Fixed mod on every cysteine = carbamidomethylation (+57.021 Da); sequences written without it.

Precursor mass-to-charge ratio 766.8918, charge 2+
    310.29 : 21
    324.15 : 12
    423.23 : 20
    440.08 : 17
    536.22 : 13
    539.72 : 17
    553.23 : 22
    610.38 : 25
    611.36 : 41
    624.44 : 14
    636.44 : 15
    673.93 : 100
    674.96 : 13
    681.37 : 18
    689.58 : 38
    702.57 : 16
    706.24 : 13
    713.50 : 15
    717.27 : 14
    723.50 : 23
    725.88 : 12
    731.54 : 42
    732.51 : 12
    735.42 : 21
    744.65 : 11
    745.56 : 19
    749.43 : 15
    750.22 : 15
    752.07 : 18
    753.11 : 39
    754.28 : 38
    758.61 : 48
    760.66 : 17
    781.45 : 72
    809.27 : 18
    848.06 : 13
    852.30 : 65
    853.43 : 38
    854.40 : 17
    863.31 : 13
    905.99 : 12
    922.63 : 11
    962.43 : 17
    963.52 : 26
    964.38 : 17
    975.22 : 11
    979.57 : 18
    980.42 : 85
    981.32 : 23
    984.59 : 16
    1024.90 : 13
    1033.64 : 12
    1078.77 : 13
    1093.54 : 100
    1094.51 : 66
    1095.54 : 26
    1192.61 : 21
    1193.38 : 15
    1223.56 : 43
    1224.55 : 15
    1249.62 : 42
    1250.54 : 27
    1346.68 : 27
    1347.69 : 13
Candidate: WPGVLQAGLGDEYK (99%)
Mods: none
Elemental formula: C71H105N17O21
Mass error: +1.3 ppm
Cleavages seen: 11 of 13
Measured neutral mass: 1531.769 Da
Order not fixed by the main ion series: D11-E12, Y13-K14
Annotation:
    310.29 : 21 <y2>
    324.15 : 12 <unknown>
    423.23 : 20 <unknown>
    440.08 : 17 <b4>
    536.22 : 13 <y4-H2O or b5-NH3>
    539.72 : 17 <unknown>
    553.23 : 22 <b5>
    610.38 : 25 <unknown>
    611.36 : 41 <y5>
    624.44 : 14 <unknown>
    636.44 : 15 <unknown>
    673.93 : 100 <y13^2>
    674.96 : 13 <unknown>
    681.37 : 18 <b6>
    689.58 : 38 <unknown>
    702.57 : 16 <unknown>
    706.24 : 13 <unknown>
    713.50 : 15 <unknown>
    717.27 : 14 <unknown>
    723.50 : 23 <unknown>
    725.88 : 12 <unknown>
    731.54 : 42 <unknown>
    732.51 : 12 <unknown>
    735.42 : 21 <b7-NH3>
    744.65 : 11 <unknown>
    745.56 : 19 <unknown>
    749.43 : 15 <unknown>
    750.22 : 15 <unknown>
    752.07 : 18 <unknown>
    753.11 : 39 <unknown>
    754.28 : 38 <unknown>
    758.61 : 48 <unknown>
    760.66 : 17 <unknown>
    781.45 : 72 <y7>
    809.27 : 18 <b8>
    848.06 : 13 <unknown>
    852.30 : 65 <y8>
    853.43 : 38 <y8 iso1>
    854.40 : 17 <unknown>
    863.31 : 13 <unknown>
    905.99 : 12 <unknown>
    922.63 : 11 <b9>
    962.43 : 17 <y9-H2O or b10-NH3>
    963.52 : 26 <unknown>
    964.38 : 17 <unknown>
    975.22 : 11 <unknown>
    979.57 : 18 <b10>
    980.42 : 85 <y9>
    981.32 : 23 <y9 iso1>
    984.59 : 16 <unknown>
    1024.90 : 13 <unknown>
    1033.64 : 12 <unknown>
    1078.77 : 13 <unknown>
    1093.54 : 100 <y10>
    1094.51 : 66 <unknown>
    1095.54 : 26 <unknown>
    1192.61 : 21 <y11>
    1193.38 : 15 <unknown>
    1223.56 : 43 <b12>
    1224.55 : 15 <b12 iso1>
    1249.62 : 42 <y12>
    1250.54 : 27 <y12 iso1>
    1346.68 : 27 <y13>
    1347.69 : 13 <y13 iso1>

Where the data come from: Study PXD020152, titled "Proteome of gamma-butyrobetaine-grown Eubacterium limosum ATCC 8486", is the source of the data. Species: Eubacterium limosum. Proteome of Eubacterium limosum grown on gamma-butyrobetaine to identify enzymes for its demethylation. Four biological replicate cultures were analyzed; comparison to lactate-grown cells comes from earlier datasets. Recorded for this sample: strain: ATCC 8486; genome: CP019962.1; material: cells; treatment: gamma-butyrobetaine as growth substrate; dose: 50 mM; medium: defined anaerobic low salt medium. Digestion of the proteins employed trypsin. Analysis was carried out on Orbitrap Fusion. Expect fragment mass errors of up to 0.5 m/z.